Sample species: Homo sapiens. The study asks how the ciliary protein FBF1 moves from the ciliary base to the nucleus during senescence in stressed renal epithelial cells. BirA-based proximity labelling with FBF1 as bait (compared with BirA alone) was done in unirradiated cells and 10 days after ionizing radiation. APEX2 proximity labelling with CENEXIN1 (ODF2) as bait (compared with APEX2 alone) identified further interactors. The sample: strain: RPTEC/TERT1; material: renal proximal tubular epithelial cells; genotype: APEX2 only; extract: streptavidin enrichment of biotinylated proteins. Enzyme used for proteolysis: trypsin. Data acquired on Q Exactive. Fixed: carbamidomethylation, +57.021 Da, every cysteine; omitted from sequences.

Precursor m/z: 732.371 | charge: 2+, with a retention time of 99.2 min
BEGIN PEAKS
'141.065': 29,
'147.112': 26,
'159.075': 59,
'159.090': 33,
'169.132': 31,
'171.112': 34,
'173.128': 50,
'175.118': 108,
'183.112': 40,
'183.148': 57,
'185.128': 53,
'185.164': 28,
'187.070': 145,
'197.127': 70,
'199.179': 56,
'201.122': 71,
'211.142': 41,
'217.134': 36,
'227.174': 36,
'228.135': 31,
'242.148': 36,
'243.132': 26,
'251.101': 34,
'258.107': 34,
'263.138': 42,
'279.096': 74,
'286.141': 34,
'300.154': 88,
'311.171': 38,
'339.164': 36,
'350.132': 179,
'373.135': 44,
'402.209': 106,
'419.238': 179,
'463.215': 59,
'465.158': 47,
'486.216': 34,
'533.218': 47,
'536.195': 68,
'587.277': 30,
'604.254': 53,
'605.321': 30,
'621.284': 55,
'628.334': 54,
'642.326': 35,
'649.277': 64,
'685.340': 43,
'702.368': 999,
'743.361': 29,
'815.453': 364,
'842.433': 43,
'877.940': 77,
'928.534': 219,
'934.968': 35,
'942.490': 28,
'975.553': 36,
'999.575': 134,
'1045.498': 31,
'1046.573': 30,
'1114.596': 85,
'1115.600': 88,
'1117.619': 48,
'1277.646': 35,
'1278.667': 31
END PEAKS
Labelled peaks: a2 (159.075); imm(W) (159.090); y1 (175.118); int. LP-28 (183.148); int. AL (185.128); b2 (187.070); int. LL-28 (199.179); int. LP (211.142); int. LL (227.174); int. YD-28 (251.101); int. YD (279.096); int. DAL (300.154); b3 (350.132); y3-17 (402.209); y3 (419.238); int. YDAL (463.215); b4 (465.158); b5 (536.195); y4 (605.321); a6 (621.284); b6 (649.277); y5-17 (685.340); y5 (702.368); y6 (815.453); y7 (928.534); y8 (999.575); b9 (1045.498); y9 (1114.596); y9 13C (1115.600); y10 (1277.646)
Leading candidate: GEYDALLPWPFR (secure, 99%)
Chemical formula: C71H98N16O18 | Theoretical neutral mass: 1462.7245 Da | Matched intensity: 73% | Organism: Homo sapiens | Measured neutral mass: 1462.727 Da